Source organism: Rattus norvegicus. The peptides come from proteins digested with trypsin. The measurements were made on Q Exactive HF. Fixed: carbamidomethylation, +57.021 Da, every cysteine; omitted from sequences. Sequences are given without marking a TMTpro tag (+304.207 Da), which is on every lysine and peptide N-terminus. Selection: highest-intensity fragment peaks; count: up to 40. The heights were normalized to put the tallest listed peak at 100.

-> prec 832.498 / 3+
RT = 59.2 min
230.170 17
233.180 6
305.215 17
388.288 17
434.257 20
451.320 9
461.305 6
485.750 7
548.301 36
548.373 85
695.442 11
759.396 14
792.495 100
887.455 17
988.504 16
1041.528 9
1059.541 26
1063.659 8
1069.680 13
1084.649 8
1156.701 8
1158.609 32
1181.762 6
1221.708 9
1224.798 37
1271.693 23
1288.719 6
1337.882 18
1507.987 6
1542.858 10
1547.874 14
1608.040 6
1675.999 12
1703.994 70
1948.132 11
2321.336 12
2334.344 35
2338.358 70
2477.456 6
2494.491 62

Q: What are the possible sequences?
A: ENPNQTAVIKPFPK (high)

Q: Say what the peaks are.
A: 792.495 [y(4)], 548.373 [y(2)], 1703.994 [b(10)], 1224.798 [y(5)], 548.301 [b(2)], 1158.609 [b(8)], 1059.541 [b(7)], 1271.693 [b(9)], 434.257 [b(1)], 1337.882 [y(6)], 887.455 [b(5)], 305.215 [intact tag], 988.504 [b(6)], 759.396 [b(4)], 1675.999 [a(10)], 695.442 [y(3)], 1948.132 [b(12)], 1041.528 [b(7)-H2O], 451.320 [y(1)], 1507.987 [y(8)]

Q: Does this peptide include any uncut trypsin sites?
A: No, none.

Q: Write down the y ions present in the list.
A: y1, y2, y3, y4, y5, y6 and y8.

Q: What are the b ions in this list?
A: b1, b2, b4, b5, b6, b7, b8, b9, b10 and b12.

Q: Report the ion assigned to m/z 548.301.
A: Ion b(2) is the peak at m/z 548.301: the first 2 residues (EN), charge 1+.